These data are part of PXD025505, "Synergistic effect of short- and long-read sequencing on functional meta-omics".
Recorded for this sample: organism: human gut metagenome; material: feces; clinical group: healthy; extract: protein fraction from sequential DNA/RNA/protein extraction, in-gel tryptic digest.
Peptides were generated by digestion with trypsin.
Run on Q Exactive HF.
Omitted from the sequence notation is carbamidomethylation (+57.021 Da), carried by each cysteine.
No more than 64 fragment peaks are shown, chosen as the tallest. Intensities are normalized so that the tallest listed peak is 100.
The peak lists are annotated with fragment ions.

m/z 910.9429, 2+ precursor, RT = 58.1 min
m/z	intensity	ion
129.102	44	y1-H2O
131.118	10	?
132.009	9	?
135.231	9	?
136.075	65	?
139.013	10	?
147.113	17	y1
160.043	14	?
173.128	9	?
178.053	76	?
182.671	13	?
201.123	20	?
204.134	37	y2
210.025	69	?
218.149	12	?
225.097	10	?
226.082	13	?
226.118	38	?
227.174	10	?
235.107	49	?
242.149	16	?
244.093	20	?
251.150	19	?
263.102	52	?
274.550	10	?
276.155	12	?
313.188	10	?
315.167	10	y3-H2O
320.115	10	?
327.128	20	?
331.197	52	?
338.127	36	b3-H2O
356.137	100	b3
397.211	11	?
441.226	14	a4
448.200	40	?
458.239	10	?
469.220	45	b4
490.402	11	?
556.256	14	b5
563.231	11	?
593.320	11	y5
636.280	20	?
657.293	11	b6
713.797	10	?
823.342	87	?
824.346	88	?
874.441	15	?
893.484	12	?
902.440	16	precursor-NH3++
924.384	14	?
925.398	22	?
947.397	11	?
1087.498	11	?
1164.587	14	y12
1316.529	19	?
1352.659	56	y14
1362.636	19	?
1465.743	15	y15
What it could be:
- MSHISTGGGASLEFLEGK (fairly confident)
Formula: C78H125N21O27S
Calculated mass: 1819.8774 Da
Precursor mass error: -3.4 ppm
Measured neutral mass: 1819.871 Da
Order not shown by the fragments: M1-H3, G7-E13, F14-E16
Likely also present: DFIQNNYTPYDGDEK, 2+, precursor 909.90. Ions: b2 263.102, y2 276.155, y4 448.200, y5 563.231, y7 823.342, y8 924.384